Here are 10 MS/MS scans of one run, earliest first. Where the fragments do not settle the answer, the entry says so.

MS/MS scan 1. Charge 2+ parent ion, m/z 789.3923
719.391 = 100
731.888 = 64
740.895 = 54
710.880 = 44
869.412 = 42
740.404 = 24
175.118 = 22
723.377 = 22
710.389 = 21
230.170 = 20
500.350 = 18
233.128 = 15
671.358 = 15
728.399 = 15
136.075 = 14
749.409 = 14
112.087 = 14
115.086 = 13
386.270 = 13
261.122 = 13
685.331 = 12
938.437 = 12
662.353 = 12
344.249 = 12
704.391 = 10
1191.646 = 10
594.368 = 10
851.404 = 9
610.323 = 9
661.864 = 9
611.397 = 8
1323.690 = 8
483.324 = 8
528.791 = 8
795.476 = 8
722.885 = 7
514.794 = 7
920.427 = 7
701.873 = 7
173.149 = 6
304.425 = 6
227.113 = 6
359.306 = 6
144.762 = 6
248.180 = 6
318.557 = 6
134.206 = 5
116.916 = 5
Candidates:
1. [TMT6plex]-RRS[Phospho]PSPYYSR, probability 90%
2. [TMT6plex]-RRSPS[Phospho]PYYSR, probability 10%
PTMs: a TMT 6/10/11-plex tag on the N-terminus and phosphorylation on S3 | Chemical formula: C63[13C]4H106N20[15N]O21P | Monoisotopic mass: 1576.7714 Da | Bonds covered: 4 of 9 | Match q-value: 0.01 | Precursor neutral mass: 1576.770 Da
Ion assignments (top candidate):
175.118 → y1
685.331 → y5
869.412 → y7
386.270 → b1
851.404 → y7-H2O
938.437 → y8-H3PO4
611.397 → b3-H3PO4
795.476 → b5-H3PO4
740.404 → precursor-H3PO4 2+
112.087 → R-NH3 immonium
136.075 → Y immonium
230.170 → intact tag

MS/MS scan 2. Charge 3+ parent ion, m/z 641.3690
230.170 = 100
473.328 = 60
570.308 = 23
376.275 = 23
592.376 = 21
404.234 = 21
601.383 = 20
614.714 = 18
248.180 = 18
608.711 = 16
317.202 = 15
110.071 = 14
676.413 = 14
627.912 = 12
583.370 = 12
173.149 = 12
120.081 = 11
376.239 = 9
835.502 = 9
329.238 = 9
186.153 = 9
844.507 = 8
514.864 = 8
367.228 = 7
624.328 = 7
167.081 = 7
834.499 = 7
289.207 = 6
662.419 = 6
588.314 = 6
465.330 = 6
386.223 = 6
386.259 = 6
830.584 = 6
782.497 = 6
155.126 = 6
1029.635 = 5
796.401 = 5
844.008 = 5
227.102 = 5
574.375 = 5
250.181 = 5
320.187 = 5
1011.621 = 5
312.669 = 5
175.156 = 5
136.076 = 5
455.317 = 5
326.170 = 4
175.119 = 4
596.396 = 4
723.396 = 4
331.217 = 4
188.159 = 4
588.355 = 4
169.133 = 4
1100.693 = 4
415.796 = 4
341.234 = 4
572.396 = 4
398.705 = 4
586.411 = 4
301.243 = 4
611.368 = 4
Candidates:
1. [TMT6plex]-SSPS[Phospho]PEVVK[TMT6plex]PK[TMT6plex], probability 99%
PTMs: a TMT 6/10/11-plex tag on the N-terminus, phosphorylation on S4, a TMT 6/10/11-plex tag on K9 and a TMT 6/10/11-plex tag on K11 | Chemical formula: C75[13C]12H148N16[15N]3O26P | Monoisotopic mass: 1921.0894 Da | Bonds covered: 8 of 10 | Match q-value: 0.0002 | Source protein: Probable JmjC domain-containing histone demethylation protein 2C (JMJD1C, Q15652) | Precursor neutral mass: 1921.085 Da
Ion assignments:
376.275 → y1
473.328 → y2
830.584 → y3
415.796 → y3 2+
465.330 → y4 2+
514.864 → y5 2+
627.912 → y7 2+
317.202 → b1
404.234 → b2
455.317 → y2-H2O
662.419 → y8-H3PO4 2+
386.223 → b2-H2O
570.308 → b4-H3PO4
796.401 → b6-H3PO4
289.207 → a1
376.239 → a2
608.711 → precursor-H3PO4 3+
326.170 → int(PEV)
782.497 → int(PEVVK[TMT6plex])
230.170 → intact tag

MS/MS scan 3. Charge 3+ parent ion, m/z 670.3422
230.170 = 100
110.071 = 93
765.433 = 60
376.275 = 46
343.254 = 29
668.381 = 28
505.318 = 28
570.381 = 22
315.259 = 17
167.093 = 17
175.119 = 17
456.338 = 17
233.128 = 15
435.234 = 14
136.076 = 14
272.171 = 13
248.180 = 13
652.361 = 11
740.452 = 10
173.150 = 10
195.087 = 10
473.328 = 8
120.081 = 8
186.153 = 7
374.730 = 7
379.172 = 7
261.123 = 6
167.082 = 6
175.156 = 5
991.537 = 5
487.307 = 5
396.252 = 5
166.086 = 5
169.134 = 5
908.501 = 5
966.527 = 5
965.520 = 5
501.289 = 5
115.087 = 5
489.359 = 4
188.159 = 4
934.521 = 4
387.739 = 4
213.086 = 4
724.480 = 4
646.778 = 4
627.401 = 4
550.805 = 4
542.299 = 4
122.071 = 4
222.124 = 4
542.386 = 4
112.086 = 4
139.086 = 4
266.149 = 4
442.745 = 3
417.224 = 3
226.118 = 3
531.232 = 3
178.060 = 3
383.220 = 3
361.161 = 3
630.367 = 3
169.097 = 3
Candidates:
1. [TMT6plex]-ILNTS[Phospho]PDGHPYEK[TMT6plex], probability 75%
2. [TMT6plex]-ILNT[Phospho]SPDGHPYEK[TMT6plex], probability 25%
Source protein: Zinc finger protein 239 (ZNF239, Q16600) | Precursor neutral mass: 2008.005 Da
Ion assignments (top candidate):
376.275 → y1
505.318 → y2
668.381 → y3
765.433 → y4
383.220 → y4 2+
343.254 → b1
456.338 → b2
570.381 → b3
487.307 → y2-H2O
442.745 → y5-H2O 2+
740.452 → b5-H3PO4
315.259 → a1
542.386 → a3
167.093 → int(GH-CO)
195.087 → int(GH)
213.086 → int(PD)
233.128 → int(PY-CO)
261.123 → int(PY)
110.071 → H immonium
136.076 → Y immonium
230.170 → intact tag

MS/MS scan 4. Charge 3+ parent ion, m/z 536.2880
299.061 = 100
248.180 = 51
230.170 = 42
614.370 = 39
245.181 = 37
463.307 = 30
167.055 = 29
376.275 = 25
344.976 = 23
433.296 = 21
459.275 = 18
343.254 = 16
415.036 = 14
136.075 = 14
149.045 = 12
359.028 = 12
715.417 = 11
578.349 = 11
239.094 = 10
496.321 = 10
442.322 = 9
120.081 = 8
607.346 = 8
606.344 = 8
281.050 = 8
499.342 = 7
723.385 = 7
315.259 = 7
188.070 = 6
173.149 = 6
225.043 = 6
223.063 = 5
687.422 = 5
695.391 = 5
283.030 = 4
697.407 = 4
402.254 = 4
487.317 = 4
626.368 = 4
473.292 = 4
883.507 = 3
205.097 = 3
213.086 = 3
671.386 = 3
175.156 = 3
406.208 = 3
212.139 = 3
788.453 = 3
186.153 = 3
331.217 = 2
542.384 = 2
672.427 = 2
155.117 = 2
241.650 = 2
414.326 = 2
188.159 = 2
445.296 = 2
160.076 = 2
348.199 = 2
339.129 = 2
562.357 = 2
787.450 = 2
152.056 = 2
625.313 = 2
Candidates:
1. [TMT6plex]-LVGDTVS[Phospho]YSK[TMT6plex], probability 99%
PTMs: a TMT 6/10/11-plex tag on the N-terminus, phosphorylation on S7 and a TMT 6/10/11-plex tag on K10 | Chemical formula: C63[13C]8H118N13[15N]2O24P | Monoisotopic mass: 1605.8421 Da | Bonds covered: 8 of 9 | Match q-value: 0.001 | Source protein: Sodium-dependent phosphate transporter 2 (SLC20A2, Q08357) | Precursor neutral mass: 1605.842 Da
Ion assignments:
376.275 → y1
463.307 → y2
626.368 → y3
343.254 → b1
442.322 → b2
499.342 → b3
614.370 → b4
715.417 → b5
445.296 → y2-H2O
695.391 → y4-H3PO4
348.199 → y4-H3PO4 2+
697.407 → b5-H2O
883.507 → b7-H3PO4
315.259 → a1
414.326 → a2
687.422 → a5
136.075 → Y immonium
230.170 → intact tag

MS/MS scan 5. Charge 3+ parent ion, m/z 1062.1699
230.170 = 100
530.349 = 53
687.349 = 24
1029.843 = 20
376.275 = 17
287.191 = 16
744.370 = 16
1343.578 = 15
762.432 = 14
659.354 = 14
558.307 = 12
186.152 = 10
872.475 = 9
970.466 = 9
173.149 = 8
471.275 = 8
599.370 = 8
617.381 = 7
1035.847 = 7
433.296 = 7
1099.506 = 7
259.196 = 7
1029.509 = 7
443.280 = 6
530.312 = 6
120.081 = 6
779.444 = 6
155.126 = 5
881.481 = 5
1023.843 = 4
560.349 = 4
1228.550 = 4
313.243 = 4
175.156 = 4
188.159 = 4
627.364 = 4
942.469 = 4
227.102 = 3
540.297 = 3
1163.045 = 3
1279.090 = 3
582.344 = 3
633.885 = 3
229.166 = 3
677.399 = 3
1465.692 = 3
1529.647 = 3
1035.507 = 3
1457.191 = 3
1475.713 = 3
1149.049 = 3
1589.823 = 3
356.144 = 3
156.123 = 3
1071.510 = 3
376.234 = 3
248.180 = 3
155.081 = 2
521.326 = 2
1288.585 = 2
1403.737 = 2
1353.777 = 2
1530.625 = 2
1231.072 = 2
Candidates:
1. [TMT6plex]-GPSSEGPEEEDGEGFSFK[TMT6plex]YS[Phospho]PGK[TMT6plex], probability 99%
PTMs: a TMT 6/10/11-plex tag on the N-terminus, a TMT 6/10/11-plex tag on K18, phosphorylation on S20 and a TMT 6/10/11-plex tag on K23 | Chemical formula: C129[13C]12H210N28[15N]3O50P | Monoisotopic mass: 3183.4894 Da | Bonds covered: 14 of 22 | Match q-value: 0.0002 | Source protein: Matrix-remodeling-associated protein 7 (MXRA7, P84157) | Precursor neutral mass: 3183.488 Da
Ion assignments:
376.275 → y1
433.296 → y2
530.349 → y3
287.191 → b1
471.275 → b3
558.307 → b4
687.349 → b5
744.370 → b6
970.466 → b8
1099.506 → b9
1228.550 → b10
1343.578 → b11
1529.647 → b13
1163.045 → b18 2+
599.370 → y4-H3PO4
762.432 → y5-H3PO4
560.349 → y6-H3PO4 2+
633.885 → y7-H3PO4 2+
1353.777 → y8-H3PO4
677.399 → y8-H3PO4 2+
779.444 → y10-H3PO4 2+
872.475 → y12-H3PO4 2+
540.297 → b4-H2O
1279.090 → b20-H3PO4 2+
259.196 → a1
443.280 → a3
530.312 → a4
659.354 → a5
942.469 → a8
1071.510 → a9
1029.509 → precursor-H3PO4 3+
155.081 → int(GP)
227.102 → int(PE)
356.144 → int(PEE)
521.326 → int(K[TMT6plex]Y)
120.081 → F immonium
230.170 → intact tag
1029.843 → precursor-H3PO4 3+ isotope

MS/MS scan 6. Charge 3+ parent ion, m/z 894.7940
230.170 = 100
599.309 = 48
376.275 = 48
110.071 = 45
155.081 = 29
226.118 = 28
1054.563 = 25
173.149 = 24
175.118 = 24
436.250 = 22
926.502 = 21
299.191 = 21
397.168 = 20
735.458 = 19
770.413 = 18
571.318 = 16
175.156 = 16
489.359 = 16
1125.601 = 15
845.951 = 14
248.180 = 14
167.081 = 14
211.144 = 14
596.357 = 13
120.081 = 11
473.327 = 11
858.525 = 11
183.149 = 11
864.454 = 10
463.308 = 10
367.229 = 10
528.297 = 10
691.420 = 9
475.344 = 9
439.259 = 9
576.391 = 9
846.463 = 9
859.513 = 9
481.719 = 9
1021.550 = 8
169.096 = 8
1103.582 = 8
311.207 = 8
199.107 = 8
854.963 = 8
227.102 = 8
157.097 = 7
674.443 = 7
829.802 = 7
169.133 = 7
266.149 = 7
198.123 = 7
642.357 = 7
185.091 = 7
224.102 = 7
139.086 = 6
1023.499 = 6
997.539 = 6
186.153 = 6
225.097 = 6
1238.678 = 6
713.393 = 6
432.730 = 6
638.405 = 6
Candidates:
1. [TMT6plex]-HS[Phospho]YPPALGSPGALAGAGVGAAGPLER, probability 98%
PTMs: a TMT 6/10/11-plex tag on the N-terminus and phosphorylation on S2 | Chemical formula: C113[13C]4H186N32[15N]O37P | Monoisotopic mass: 2681.3530 Da | Bonds covered: 12 of 25 | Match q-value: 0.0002 | Source protein: LIM domain-containing protein ajuba (AJUBA, Q96IF1) | Precursor neutral mass: 2681.360 Da
Ion assignments:
175.118 → y1
571.318 → y5
642.357 → y6
713.393 → y7
770.413 → y8
926.502 → y10
997.539 → y11
1054.563 → y12
1125.601 → y13
1238.678 → y14
367.229 → b1
481.719 → b6 2+
436.250 → b2-H3PO4
599.309 → b3-H3PO4
864.454 → b6-H3PO4
432.730 → b6-H3PO4 2+
226.118 → int(PGA)
266.149 → int(PPA)
110.071 → H immonium
230.170 → intact tag

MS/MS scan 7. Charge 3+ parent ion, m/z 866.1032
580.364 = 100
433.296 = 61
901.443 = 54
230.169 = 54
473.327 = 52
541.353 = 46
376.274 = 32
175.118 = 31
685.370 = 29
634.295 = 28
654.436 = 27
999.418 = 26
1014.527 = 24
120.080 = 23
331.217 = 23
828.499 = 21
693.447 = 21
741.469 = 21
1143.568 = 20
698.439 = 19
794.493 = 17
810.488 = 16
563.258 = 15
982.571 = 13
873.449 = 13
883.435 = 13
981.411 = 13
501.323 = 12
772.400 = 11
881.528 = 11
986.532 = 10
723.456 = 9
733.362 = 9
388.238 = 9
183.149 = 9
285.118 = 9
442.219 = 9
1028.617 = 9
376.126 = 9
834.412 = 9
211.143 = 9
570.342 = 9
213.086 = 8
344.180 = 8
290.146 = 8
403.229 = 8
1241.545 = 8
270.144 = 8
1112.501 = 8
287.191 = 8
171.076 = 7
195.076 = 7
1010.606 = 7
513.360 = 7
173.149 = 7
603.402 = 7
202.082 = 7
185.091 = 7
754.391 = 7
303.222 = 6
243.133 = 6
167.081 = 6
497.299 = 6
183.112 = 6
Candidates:
1. [TMT6plex]-GTLS[Phospho]DSEIETNSATSTIFGK[TMT6plex], probability 85%
PTMs: a TMT 6/10/11-plex tag on the N-terminus, phosphorylation on S4 and a TMT 6/10/11-plex tag on K20 | Chemical formula: C102[13C]8H181N24[15N]2O43P | Monoisotopic mass: 2595.2723 Da | Bonds covered: 13 of 19 | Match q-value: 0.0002 | Source protein: MAP kinase-activating death domain protein (MADD, Q8WXG6) | Precursor neutral mass: 2595.288 Da
Ion assignments:
376.274 → y1
433.296 → y2
580.364 → y3
693.447 → y4
794.493 → y5
881.528 → y6
982.571 → y7
287.191 → b1
388.238 → b2
501.323 → b3
999.418 → b7
1112.501 → b8
1241.545 → b9
570.342 → b4-H3PO4
685.370 → b5-H3PO4
772.400 → b6-H3PO4
901.443 → b7-H3PO4
981.411 → b7-H2O
1014.527 → b8-H3PO4
1143.568 → b9-H3PO4
473.327 → a3
202.082 → int(NS)
243.133 → int(EI)
344.180 → int(IET)
120.080 → F immonium
230.169 → intact tag

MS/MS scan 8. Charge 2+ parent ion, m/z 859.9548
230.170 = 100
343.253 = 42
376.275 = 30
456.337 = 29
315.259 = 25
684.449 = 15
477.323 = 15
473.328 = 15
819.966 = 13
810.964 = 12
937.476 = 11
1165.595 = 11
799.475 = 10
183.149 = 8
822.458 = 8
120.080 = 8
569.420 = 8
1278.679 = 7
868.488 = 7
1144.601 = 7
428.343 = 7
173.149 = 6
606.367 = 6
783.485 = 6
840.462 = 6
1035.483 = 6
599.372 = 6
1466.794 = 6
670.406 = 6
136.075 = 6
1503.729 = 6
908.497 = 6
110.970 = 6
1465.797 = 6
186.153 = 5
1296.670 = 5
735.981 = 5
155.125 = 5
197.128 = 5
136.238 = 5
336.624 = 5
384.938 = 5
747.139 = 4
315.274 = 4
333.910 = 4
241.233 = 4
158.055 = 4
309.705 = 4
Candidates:
1. [TMT6plex]-LLLDDS[Phospho]FETK[TMT6plex], probability 99%
PTMs: a TMT 6/10/11-plex tag on the N-terminus, phosphorylation on S6 and a TMT 6/10/11-plex tag on K10 | Chemical formula: C69[13C]8H126N13[15N]2O26P | Monoisotopic mass: 1717.8945 Da | Bonds covered: 8 of 9 | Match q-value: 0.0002 | Source protein: Phosphatidylinositol 4-phosphate 3-kinase C2 domain-containing subunit alpha (PIK3C2A, O00443) | Precursor neutral mass: 1717.895 Da
Ion assignments:
376.275 → y1
477.323 → y2
606.367 → y3
343.253 → b1
456.337 → b2
569.420 → b3
684.449 → b4
799.475 → b5
822.458 → y5-H3PO4
937.476 → y6-H3PO4
1165.595 → y8-H3PO4
1278.679 → y9-H3PO4
1144.601 → b8-H3PO4
315.259 → a1
428.343 → a2
810.964 → precursor-H3PO4 2+
120.080 → F immonium
230.170 → intact tag

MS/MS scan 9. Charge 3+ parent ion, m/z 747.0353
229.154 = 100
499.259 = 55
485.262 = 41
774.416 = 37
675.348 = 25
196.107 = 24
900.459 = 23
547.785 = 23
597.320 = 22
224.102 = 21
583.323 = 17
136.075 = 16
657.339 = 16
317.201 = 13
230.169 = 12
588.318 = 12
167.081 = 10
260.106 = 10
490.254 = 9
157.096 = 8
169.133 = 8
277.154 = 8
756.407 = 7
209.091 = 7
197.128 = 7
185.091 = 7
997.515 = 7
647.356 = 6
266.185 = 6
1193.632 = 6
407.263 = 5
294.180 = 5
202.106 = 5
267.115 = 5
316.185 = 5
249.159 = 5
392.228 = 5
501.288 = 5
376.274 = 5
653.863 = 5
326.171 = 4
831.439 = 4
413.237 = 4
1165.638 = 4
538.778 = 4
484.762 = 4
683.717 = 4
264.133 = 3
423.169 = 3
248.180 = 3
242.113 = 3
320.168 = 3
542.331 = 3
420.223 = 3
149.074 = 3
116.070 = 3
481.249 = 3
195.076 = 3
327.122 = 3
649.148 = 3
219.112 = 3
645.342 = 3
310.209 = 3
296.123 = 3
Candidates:
1. [TMT6plex]-SPSSSVGS[Phospho]PPVLYMQPSPL, probability 99%
PTMs: a TMT 6/10/11-plex tag on the N-terminus and phosphorylation on S8 | Chemical formula: C94[13C]4H157N21[15N]O33PS | Monoisotopic mass: 2238.0846 Da | Bonds covered: 9 of 18 | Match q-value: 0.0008 | Source protein: RNA polymerase I-specific transcription initiation factor RRN3 (RRN3, Q9NYV6) | Precursor neutral mass: 2238.084 Da
Ion assignments:
229.154 → y2
316.185 → y3
413.237 → y4
317.201 → b1
501.288 → b3
588.318 → b4
675.348 → b5
774.416 → b6
831.439 → b7
657.339 → b5-H2O
756.407 → b6-H2O
900.459 → b8-H3PO4
997.515 → b9-H3PO4
1193.632 → b11-H3PO4
647.356 → a5
157.096 → int(VG)
167.081 → int(PS-H2O)
169.133 → int(PV-CO)
185.091 → int(PS)
197.128 → int(PV)
249.159 → int(LY-CO)
260.106 → int(MQ)
277.154 → int(LY)
294.180 → int(PPV)
310.209 → int(PVL)
407.263 → int(PPVL)
423.169 → int(YMQ)
136.075 → Y immonium
230.169 → intact tag

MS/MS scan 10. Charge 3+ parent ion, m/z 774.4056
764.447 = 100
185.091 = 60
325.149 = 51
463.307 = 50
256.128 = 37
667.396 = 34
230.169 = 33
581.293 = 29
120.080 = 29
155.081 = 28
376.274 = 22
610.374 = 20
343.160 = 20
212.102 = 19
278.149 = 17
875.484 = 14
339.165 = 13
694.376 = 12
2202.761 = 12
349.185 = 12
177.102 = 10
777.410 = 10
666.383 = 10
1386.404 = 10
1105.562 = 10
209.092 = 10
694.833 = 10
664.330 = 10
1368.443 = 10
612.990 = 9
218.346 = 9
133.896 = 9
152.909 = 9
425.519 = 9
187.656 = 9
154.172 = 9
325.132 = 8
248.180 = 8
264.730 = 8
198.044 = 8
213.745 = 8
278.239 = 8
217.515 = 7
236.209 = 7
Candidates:
1. [Acetyl]-AAASVT[Phospho]PPGSLELLQPGFSK[TMT6plex], probability 70%
2. [Acetyl]-AAASVTPPGS[Phospho]LELLQPGFSK[TMT6plex], probability 20%
Source protein: TNF receptor-associated factor 2 (TRAF2, Q12933) | Precursor neutral mass: 2320.195 Da
Ion assignments (top candidate):
376.274 → y1
463.307 → y2
610.374 → y3
667.396 → y4
764.447 → y5
185.091 → b2
256.128 → b3
343.160 → b4
875.484 → y6-NH3
325.149 → b4-H2O
155.081 → int(PG)
339.165 → int(PPGS)
581.293 → int(PPGSLE)
120.080 → F immonium
230.169 → intact tag

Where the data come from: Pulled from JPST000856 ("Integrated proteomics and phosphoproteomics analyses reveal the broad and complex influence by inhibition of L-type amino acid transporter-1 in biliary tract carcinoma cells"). Organism(s): Homo sapiens. Recorded for this sample: strain: HuCCT1; material: biliary tract cancer cells; extract: IMAC phosphopeptide enrichment. For digestion, trypsin was used. These spectra were measured on Q Exactive.